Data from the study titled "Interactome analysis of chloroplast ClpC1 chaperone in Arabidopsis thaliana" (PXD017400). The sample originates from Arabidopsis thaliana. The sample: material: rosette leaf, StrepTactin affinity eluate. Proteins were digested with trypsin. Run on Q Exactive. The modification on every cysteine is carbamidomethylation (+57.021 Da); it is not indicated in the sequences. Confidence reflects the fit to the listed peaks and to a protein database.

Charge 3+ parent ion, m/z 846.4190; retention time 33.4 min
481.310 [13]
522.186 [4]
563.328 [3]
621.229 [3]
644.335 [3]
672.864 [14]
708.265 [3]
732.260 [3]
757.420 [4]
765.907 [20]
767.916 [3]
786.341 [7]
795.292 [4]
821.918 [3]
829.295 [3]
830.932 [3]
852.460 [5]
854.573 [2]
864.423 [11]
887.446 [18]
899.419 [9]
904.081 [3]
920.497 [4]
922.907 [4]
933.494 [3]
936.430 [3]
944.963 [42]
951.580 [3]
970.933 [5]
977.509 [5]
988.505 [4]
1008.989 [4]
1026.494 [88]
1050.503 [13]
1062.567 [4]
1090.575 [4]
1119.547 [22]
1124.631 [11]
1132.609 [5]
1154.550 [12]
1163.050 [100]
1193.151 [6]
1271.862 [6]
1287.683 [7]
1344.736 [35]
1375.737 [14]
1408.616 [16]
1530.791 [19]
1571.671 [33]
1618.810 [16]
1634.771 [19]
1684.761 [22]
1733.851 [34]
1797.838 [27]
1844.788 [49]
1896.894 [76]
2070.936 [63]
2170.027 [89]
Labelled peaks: y4+ = 481.310 | y10+ = 1124.631 | y11+ = 1287.683 | y12+ = 1344.736 | y12++ = 672.864 | y13+ = 1530.791 | y13++ = 765.907 | y15++ = 887.446 | y16++ = 944.963 | y17++ = 1026.494 | y18++ = 1119.547 | y19++ = 1163.050 | b18+ = 2170.027 | y14-NH3++ = 821.918 | y19-NH3++ = 1154.550 | int YDNE = 522.186
Potential peptides:
* LVSWYDNEWGYSSRVVDLIVH (99%)
Elemental formula: C118H169N29O34 | Calculated monoisotopic mass: 2536.2387 Da | Precursor mass error: -1.4 ppm | Share of listed intensity explained: 49% | Cleavages seen: 11 of 20 | Neutral mass: 2536.235 Da | Residues whose order the peaks leave open: L1-V2, N7-E8, S12-D17, I19-H21